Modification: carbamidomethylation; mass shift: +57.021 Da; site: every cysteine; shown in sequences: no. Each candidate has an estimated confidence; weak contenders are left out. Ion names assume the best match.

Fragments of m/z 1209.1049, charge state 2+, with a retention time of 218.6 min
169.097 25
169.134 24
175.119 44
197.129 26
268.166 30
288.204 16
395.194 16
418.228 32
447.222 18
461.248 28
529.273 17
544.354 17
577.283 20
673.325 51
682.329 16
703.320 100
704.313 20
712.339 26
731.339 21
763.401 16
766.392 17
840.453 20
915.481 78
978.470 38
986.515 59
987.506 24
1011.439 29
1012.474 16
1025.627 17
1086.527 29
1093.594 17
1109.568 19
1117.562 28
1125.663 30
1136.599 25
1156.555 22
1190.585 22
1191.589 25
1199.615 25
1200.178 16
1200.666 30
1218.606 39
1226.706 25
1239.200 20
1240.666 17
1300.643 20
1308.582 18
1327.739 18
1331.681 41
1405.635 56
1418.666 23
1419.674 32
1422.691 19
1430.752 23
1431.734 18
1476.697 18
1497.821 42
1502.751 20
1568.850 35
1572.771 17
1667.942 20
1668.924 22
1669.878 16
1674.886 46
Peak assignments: {"y5": 577.283, "y8 +PQI": 915.481, "y9 +A": 986.515, "y10 +M": 1117.562, "y11 +T": 1218.606, "y12 +L": 1331.681, "y13 +V": 1430.752, "b6": 731.339, "b9 +QQV": 1086.527, "b10 +L": 1199.615, "b11 +T": 1300.643, "b13 +MA": 1502.751, "y15-NH3": 1669.878}
Proposed sequence: DQIQM[Oxidation]VQQVLTMAPQISDDLK
Assignment confidence: fairly high
Calculated monoisotopic mass: 2416.1978 Da
Mass error: -1.1 ppm
Explained intensity: 24%
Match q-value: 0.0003

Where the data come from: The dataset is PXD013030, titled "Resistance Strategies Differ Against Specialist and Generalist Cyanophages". Recorded for this sample: organism: Synechococcus; treatment: cyanophage infection. enzyme=trypsin. Note that the data were acquired on Q Exactive with HCD fragmentation.